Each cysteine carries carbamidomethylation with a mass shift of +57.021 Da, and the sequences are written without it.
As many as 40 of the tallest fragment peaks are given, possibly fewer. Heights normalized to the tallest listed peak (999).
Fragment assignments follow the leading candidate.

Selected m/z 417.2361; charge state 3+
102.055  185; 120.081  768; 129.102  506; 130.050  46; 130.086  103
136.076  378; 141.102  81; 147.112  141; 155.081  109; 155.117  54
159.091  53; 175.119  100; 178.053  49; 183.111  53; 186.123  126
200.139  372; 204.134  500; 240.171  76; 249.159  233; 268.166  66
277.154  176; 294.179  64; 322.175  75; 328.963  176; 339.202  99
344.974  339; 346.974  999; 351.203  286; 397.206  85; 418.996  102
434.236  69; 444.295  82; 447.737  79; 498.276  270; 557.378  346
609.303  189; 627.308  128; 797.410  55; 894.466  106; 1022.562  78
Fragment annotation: [(147.112, "y1"), (204.134, "y2"), (351.203, "y3"), (498.276, "y4"), (627.308, "y5"), (797.410, "y7"), (894.466, "y8"), (447.737, "y8 2+"), (1022.562, "y9"), (129.102, "y1-H2O"), (130.086, "y1-NH3"), (186.123, "y2-H2O"), (609.303, "y5-H2O"), (339.202, "b3-NH3"), (200.139, "a2"), (155.081, "int(PG)"), (268.166, "int(PGL)"), (397.206, "int(PGLE)"), (102.055, "immonium E"), (120.081, "immonium F")]
Suggested sequence: NIKPGLEFFGK, 99%
Modifications: none
Chemical formula: C60H92N14O15
Calculated mass: 1248.6867 Da
Matched intensity: 54%
Cleavages seen: 8 of 10
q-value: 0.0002
Measured neutral mass: 1248.686 Da
Order not shown by the fragments: N1-I2, G5-L6

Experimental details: enzyme=trypsin. The peptides were measured on Orbitrap Fusion. Fragment peaks have been charge-reduced to 1+ wherever their charge could be determined.